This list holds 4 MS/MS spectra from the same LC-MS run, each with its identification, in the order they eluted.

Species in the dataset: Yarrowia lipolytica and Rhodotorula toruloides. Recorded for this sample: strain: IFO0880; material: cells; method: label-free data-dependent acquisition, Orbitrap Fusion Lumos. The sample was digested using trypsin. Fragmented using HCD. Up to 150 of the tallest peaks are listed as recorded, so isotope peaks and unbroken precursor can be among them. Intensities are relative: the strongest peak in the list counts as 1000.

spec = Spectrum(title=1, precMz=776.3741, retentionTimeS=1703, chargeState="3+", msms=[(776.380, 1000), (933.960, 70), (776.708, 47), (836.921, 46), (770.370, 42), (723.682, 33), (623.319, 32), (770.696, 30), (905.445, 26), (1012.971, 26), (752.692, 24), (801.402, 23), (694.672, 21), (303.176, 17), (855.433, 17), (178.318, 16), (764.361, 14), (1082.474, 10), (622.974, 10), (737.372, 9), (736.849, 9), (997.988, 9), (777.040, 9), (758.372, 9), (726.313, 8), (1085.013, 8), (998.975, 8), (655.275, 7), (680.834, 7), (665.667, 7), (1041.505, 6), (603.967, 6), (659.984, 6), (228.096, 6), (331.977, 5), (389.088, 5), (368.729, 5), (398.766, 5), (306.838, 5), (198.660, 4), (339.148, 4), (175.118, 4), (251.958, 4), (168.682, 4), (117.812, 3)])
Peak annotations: y1 (175.118), b3-H2O (228.096), y2 (303.176), y11(2+) (623.319), b7 (655.275), y12(2+) (680.834), y19(3+) (694.672), y20(3+) (723.682), b8 (726.313), b14(2+) (736.849), y13(2+) (737.372), y21(3+) (752.692), y7 (758.372), precursor-H2O(3+) (770.370), y14(2+) (801.402), y15(2+) (836.921), y8 (855.433), y16(2+) (905.445), y17(2+) (933.960), y18(2+) (997.988), b20(2+) (1012.971), y19(2+) (1041.505), b11 (1082.474), y20(2+) (1085.013)
Putative IDs:
1) ASSSQGHAQIDYARPPSAAEQR: 99%
Cleavages seen: 15 of 21 | Measured neutral mass: 2326.100 Da

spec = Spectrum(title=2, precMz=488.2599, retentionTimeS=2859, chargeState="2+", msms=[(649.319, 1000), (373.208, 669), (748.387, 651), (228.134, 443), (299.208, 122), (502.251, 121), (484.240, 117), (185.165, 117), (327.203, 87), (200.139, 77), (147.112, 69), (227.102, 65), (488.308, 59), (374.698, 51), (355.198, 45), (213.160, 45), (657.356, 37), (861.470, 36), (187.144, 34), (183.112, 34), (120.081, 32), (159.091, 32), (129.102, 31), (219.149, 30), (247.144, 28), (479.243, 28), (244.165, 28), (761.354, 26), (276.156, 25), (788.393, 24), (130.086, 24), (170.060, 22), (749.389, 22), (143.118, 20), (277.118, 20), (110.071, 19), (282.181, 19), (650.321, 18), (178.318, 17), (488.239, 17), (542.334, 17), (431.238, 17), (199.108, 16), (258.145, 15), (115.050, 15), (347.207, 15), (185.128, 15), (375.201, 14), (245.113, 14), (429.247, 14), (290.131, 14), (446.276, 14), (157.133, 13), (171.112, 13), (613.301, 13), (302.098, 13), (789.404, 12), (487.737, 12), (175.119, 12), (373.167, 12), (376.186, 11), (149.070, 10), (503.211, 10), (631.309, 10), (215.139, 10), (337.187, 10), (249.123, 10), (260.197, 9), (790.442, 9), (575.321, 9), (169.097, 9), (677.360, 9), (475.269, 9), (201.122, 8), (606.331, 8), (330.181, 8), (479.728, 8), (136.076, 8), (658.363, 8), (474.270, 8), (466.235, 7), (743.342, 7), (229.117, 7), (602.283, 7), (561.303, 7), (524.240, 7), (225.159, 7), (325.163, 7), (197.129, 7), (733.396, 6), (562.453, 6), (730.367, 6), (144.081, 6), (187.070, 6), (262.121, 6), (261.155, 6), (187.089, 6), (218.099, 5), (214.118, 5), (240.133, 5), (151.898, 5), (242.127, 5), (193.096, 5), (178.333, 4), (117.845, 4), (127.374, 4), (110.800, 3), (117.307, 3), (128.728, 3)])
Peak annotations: b2 (115.050), F immonium (120.081), y1-H2O (129.102), y1-NH3 (130.086), internal GL-CO (143.118), y1 (147.112), internal GL (171.112), internal LV-CO (185.165), internal EP-CO (199.108), a3 (200.139), internal LV (213.160), internal VF-CO (219.149), internal EP (227.102), b3 (228.134), internal VF (247.144), internal FE-CO (249.123), y2-H2O (258.145), y2 (276.156), internal FE (277.118), a4 (299.208), y5(2+) (325.163), b4 (327.203), y3-H2O (355.198), y3 (373.208), y6(2+) (374.698), y6(2+) iso1 (375.201), internal VFE (376.186), y7(2+) (431.238), a5 (446.276), b5 (474.270), y4-H2O (484.240), y4 (502.251), internal FEPE (503.211), y5-H2O (631.309), y5 (649.319), y5 iso1 (650.321), y6 (748.387), y6 iso1 (749.389), y7 (861.470)
Putative IDs:
1) GGLVFEPEK: 99%
Cleavages seen: 7 of 8 | Measured neutral mass: 974.505 Da

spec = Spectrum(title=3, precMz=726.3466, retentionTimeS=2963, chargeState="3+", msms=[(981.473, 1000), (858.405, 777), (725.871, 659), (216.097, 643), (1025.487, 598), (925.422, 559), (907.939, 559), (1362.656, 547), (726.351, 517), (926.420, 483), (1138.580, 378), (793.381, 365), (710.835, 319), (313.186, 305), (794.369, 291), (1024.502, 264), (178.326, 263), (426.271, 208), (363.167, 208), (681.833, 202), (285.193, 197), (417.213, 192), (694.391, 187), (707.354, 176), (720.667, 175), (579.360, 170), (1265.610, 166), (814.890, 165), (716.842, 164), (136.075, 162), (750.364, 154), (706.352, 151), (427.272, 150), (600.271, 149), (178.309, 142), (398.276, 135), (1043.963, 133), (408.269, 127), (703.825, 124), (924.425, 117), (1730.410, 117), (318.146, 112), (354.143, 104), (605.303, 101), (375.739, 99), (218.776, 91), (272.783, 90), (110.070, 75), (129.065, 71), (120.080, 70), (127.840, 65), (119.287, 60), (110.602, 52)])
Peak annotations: H immonium (110.070), F immonium (120.080), Y immonium (136.075), b2 (216.097), internal SEH (354.143), b3 (363.167), y4 (579.360), y11(2+) (681.833), y5 (694.391), precursor-NH3(3+) (720.667), precursor(3+) (726.351), y12(2+) (750.364), y13(2+) (814.890), y14(2+) (858.405), y15(2+) (907.939), y16(2+) (981.473), y10 (1265.610), y11 (1362.656)
Putative IDs:
1) TNFVSEHPSSYYADLYRK: 99%
Cleavages seen: 9 of 17 | Measured neutral mass: 2176.018 Da

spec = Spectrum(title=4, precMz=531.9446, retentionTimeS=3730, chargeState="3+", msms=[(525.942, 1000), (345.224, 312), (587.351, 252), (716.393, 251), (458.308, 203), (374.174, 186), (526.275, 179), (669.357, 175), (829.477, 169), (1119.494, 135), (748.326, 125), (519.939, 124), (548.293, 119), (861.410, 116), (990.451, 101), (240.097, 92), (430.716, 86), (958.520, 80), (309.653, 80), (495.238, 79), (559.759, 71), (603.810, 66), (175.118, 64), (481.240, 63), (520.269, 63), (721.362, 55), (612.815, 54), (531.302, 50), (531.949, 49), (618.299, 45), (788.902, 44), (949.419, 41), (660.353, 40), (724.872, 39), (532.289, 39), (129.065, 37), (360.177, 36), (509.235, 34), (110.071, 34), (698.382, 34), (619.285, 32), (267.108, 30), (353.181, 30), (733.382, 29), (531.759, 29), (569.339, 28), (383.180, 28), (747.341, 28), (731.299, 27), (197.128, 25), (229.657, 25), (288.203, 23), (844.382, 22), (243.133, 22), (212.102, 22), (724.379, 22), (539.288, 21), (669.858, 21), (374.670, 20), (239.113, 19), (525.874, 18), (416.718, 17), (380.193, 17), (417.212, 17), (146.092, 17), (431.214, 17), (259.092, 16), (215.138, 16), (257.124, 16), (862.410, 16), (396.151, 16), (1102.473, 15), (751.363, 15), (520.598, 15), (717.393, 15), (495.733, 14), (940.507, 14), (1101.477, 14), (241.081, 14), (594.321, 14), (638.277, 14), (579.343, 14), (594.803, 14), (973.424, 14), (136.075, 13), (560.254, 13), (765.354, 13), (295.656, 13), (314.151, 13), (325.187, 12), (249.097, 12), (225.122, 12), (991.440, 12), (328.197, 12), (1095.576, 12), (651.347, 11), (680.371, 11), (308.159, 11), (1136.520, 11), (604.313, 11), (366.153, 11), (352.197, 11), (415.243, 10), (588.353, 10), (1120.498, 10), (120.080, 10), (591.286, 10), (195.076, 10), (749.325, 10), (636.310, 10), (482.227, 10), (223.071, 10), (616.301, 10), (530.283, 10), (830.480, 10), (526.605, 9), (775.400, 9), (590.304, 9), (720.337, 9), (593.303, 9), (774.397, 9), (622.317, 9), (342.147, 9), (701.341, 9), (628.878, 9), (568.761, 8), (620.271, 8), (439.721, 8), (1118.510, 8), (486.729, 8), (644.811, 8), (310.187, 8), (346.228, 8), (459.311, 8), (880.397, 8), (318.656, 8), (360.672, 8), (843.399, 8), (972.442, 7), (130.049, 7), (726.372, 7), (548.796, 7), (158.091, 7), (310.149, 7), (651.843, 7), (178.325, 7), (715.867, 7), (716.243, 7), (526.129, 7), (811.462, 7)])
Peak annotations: H immonium (110.071), y1-NH3 (158.091), y1 (175.118), internal LE-CO (215.138), internal LE-H2O (225.122), y4(2+) (229.657), b2-H2O (239.113), b2-NH3 (240.097), internal EE-H2O (241.081), internal LE (243.133), internal EH-H2O (249.097), b2 (257.124), internal EE (259.092), internal EH (267.108), y2 (288.203), b5-H2O(2+) (309.653), b5(2+) (318.656), y3-NH3 (328.197), y3 (345.224), y3 iso1 (346.228), b3-H2O (352.197), b3-NH3 (353.181), b6-H2O(2+) (374.174), b6-NH3(2+) (374.670), internal LEH (380.193), b6(2+) (383.180), internal EHE (396.151), y7(2+) (415.243), b7-H2O(2+) (430.716), b7-H2O(2+) iso1 (431.214), b7(2+) (439.721), y4 (458.308), y4 iso1 (459.311), b4-H2O (481.240), b4-NH3 (482.227), b8-H2O(2+) (495.238), b8-NH3(2+) (495.733), internal LEHE (509.235), precursor-H2O(3+) (525.942), precursor-H2O(3+) iso1 (526.275), precursor-H2O(3+) iso2 (526.605), precursor(3+) (531.949), y9-H2O(2+) (539.288), y9(2+) (548.293), y9(2+) iso1 (548.796), b9-H2O(2+) (559.759), b9-NH3(2+) (560.254), b9(2+) (568.761), y5-H2O (569.339), y5 (587.351), y5 iso1 (588.353), y10-H2O(2+) (603.810), y10-H2O(2+) iso1 (604.313), y10(2+) (612.815), b10-H2O(2+) (616.301), b5-H2O (618.299), b5-NH3 (619.285), b5 (636.310), b11-H2O(2+) (644.811), y11-H2O(2+) (660.353), y11(2+) (669.357), y11(2+) iso1 (669.858), y6-H2O (698.382), y6 (716.393), y6 iso1 (717.393), y12-H2O(2+) (724.379), y12-NH3(2+) (724.872), y12(2+) (733.382), b6-H2O (747.341), b6-NH3 (748.326), b6-NH3 iso1 (749.325), b6 (765.354), y7-H2O (811.462), y7 (829.477), y7 iso1 (830.480), b7-NH3 (861.410), b7-NH3 iso1 (862.410), y8-H2O (940.507), y8 (958.520), b8-NH3 (990.451), y9 (1095.576), b9-H2O (1118.510), b9-NH3 (1119.494), b9-NH3 iso1 (1120.498), b9 (1136.520)
Putative IDs:
1) QQLEHELEEIGIR: 99%
Cleavages seen: 12 of 12 | Measured neutral mass: 1592.812 Da